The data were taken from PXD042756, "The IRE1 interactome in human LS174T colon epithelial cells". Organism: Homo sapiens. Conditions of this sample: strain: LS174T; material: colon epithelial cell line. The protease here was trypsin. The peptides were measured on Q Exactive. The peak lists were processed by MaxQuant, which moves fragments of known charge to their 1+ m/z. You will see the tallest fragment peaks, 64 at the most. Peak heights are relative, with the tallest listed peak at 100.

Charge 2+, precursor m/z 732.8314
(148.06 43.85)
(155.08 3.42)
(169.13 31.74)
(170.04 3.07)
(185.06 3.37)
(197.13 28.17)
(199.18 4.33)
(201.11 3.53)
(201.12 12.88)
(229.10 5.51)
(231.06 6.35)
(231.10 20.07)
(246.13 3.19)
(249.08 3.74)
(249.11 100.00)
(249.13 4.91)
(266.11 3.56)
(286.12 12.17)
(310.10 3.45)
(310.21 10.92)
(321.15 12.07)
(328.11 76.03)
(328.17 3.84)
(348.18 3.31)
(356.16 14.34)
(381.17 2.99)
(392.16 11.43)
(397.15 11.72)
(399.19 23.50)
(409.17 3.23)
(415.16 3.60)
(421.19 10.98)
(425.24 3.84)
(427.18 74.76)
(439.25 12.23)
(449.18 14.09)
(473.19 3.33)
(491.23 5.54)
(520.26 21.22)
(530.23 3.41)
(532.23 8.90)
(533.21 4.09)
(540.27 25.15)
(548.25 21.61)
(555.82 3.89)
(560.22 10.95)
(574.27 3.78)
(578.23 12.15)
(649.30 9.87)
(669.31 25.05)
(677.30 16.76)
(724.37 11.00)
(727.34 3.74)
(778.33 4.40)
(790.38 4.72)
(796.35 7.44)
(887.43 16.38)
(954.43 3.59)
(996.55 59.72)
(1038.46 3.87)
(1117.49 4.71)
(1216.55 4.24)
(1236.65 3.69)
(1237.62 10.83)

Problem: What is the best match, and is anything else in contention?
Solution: DDPVIEGPMYVTE
Confidence: 99%

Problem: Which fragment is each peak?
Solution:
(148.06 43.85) y1
(155.08 3.42) int(GP)
(169.13 31.74) int(PV-CO)
(170.04 3.07) unassigned
(185.06 3.37) unassigned
(197.13 28.17) int(PV)
(199.18 4.33) unassigned
(201.11 3.53) int(PM-CO)
(201.12 12.88) int(VT)
(229.10 5.51) int(PM)
(231.06 6.35) b2
(231.10 20.07) y2-H2O
(246.13 3.19) unassigned
(249.08 3.74) unassigned
(249.11 100.00) y2
(249.13 4.91) unassigned
(266.11 3.56) unassigned
(286.12 12.17) int(GPM)
(310.10 3.45) b3-H2O
(310.21 10.92) int(PVI)
(321.15 12.07) unassigned
(328.11 76.03) b3
(328.17 3.84) unassigned
(348.18 3.31) y3
(356.16 14.34) unassigned
(381.17 2.99) unassigned
(392.16 11.43) int(PMY)
(397.15 11.72) unassigned
(399.19 23.50) a4
(409.17 3.23) b4-H2O
(415.16 3.60) int(EGPM)
(421.19 10.98) unassigned
(425.24 3.84) int(DPVI)
(427.18 74.76) b4
(439.25 12.23) int(PVIE)
(449.18 14.09) int(GPMY)
(473.19 3.33) unassigned
(491.23 5.54) int(PMYV)
(520.26 21.22) unassigned
(530.23 3.41) unassigned
(532.23 8.90) unassigned
(533.21 4.09) unassigned
(540.27 25.15) b5
(548.25 21.61) unassigned
(555.82 3.89) unassigned
(560.22 10.95) unassigned
(574.27 3.78) unassigned
(578.23 12.15) unassigned
(649.30 9.87) unassigned
(669.31 25.05) b6
(677.30 16.76) unassigned
(724.37 11.00) unassigned
(727.34 3.74) unassigned
(778.33 4.40) unassigned
(790.38 4.72) unassigned
(796.35 7.44) y7
(887.43 16.38) unassigned
(954.43 3.59) b9
(996.55 59.72) unassigned
(1038.46 3.87) unassigned
(1117.49 4.71) b10
(1216.55 4.24) b11
(1236.65 3.69) unassigned
(1237.62 10.83) unassigned

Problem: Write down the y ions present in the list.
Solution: y1, y2, y3 and y7.

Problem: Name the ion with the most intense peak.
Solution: The m/z 249.11 peak is y2, meaning the last 2 residues (TE), charge 1+.

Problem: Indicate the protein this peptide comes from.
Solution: Serine/threonine-protein kinase/endoribonuclease IRE2 (ERN2, Q76MJ5), residues 66 to 78.

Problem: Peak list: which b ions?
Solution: b2, b3, b4, b5, b6, b9, b10 and b11.